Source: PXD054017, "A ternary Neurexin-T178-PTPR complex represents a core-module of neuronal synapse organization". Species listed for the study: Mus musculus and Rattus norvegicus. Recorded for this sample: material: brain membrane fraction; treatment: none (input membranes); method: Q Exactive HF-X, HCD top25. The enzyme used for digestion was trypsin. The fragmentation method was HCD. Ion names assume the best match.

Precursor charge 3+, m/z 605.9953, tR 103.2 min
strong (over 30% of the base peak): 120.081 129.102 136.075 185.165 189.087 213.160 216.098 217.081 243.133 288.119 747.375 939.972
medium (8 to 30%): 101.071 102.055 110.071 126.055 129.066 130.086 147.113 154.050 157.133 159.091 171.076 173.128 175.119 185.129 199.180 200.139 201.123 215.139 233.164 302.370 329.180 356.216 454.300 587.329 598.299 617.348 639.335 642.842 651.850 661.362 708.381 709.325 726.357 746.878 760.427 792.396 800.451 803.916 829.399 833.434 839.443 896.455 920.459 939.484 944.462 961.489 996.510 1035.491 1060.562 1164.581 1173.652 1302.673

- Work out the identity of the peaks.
  147.113 (y1+ +K) | 833.434 (y7+) | 961.489 (y8+ +Q) | 1060.562 (y9+ +V) | 1173.652 (y10+ +L) | 587.329 (y10++) | 1302.673 (y11+ +E) | 651.850 (y11++) | 708.381 (y12++ +L) | 800.451 (y14++ +AL) | 217.081 (b2+ +SE) | 288.119 (b3+ +A) | 129.102 (y1-H2O+) | 130.086 (y1-NH3+) | 944.462 (y8-NH3+) | 642.842 (y11-H2O++) | 189.087 (a2+) | 329.180 (int. QSL) | 356.216 (int. LLE) | 101.071 (Q immonium) | 102.055 (E immonium)

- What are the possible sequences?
  SEALLELVQDQSLKDK
How sure: very high, 99%
Likely interfering peptide: LVTNLSGQLSELKDQMTEQRK, 4+, precursor 605.32. Ions: 213.160 (b2+) | 661.362 (y5+) | 792.396 (y6+) | 920.459 (y7+) | 1035.491 (y8+)